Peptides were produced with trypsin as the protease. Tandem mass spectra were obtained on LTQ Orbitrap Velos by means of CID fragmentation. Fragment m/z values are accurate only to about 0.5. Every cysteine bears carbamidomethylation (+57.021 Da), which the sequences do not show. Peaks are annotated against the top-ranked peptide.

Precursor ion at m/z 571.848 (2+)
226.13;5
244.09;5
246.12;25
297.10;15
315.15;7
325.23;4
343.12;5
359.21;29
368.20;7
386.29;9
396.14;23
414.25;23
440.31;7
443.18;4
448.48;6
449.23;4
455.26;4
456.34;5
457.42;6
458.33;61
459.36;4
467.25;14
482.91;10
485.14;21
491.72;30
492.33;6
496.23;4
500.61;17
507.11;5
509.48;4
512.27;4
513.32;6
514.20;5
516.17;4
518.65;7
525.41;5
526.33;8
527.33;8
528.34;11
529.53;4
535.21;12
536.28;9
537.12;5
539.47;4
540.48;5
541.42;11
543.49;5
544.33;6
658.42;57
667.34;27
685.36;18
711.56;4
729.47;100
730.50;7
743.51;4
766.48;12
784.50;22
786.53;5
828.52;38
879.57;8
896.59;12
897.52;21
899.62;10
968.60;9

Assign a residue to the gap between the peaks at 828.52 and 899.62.
The match is alanine (A): gap 71.10, residue mass 71.04.

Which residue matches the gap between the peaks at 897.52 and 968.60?
Observed 71.08, residue mass 71.04, matched to alanine (A).

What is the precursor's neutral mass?
1141.681 Da, from (m/z − 1.00728) × 2.

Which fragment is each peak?
246.12 [y2+], 359.21 [y3+], 458.33 [y4+], 658.42 [y6+], 729.47 [y7+], 828.52 [y8+], 899.62 [y9+], 244.09 [b3+], 315.15 [b4+], 414.25 [b5+], 485.14 [b6+], 685.36 [b8+], 784.50 [b9+], 897.52 [b10+], 968.60 [b11+], 440.31 [y4-H2O+], 226.13 [b3-H2O+], 297.10 [b4-H2O+], 396.14 [b5-H2O+], 467.25 [b6-H2O+], 667.34 [b8-H2O+], 766.48 [b9-H2O+], 879.57 [b10-H2O+], 386.29 [a5+], 544.33 [a7+], 459.36 [y4+ M+1], 730.50 [y7+ M+1]

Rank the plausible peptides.
AATAVASLVLAR (99%)

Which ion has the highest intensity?
The ion y7+ gives the peak at m/z 729.47; it corresponds to the last 7 residues (ASLVLAR), charge 1+.